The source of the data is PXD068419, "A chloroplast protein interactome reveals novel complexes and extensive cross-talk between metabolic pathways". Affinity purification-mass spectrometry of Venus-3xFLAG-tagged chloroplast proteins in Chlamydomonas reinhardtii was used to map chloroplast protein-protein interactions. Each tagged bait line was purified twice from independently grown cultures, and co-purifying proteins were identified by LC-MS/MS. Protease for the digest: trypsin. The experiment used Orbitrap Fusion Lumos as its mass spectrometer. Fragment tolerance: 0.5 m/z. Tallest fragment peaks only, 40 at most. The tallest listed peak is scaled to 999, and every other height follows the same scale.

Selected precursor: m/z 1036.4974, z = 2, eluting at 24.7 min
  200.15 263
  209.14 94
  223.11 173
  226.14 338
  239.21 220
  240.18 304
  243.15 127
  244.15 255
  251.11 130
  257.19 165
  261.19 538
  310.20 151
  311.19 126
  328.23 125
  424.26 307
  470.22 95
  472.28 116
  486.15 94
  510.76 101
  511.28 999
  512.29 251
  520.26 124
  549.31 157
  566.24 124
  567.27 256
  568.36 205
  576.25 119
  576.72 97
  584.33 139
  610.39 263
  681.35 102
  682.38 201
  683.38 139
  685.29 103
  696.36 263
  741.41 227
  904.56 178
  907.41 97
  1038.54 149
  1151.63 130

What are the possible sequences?
1. QQAKQDNQNLYMVSYNK	99%

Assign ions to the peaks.
261.19 is y2 +NK, 424.26 is y3 +Y, 511.28 is y4 +S, 610.39 is y5 +V, 741.41 is y6 +M, 904.56 is y7 +Y, 257.19 is b2 +QQ, 328.23 is b3 +A, 584.33 is b5 +KQ, 243.15 is y2-H2O, 244.15 is y2-NH3, 239.21 is b2-H2O, 240.18 is b2-NH3, 310.20 is b3-H2O, 567.27 is b5-NH3, 681.35 is b6-H2O, 682.38 is b6-NH3, 1038.54 is b9-NH3, 1151.63 is b10-NH3, 566.24 is y9(2+) or b5-H2O, 512.29 is y4 iso1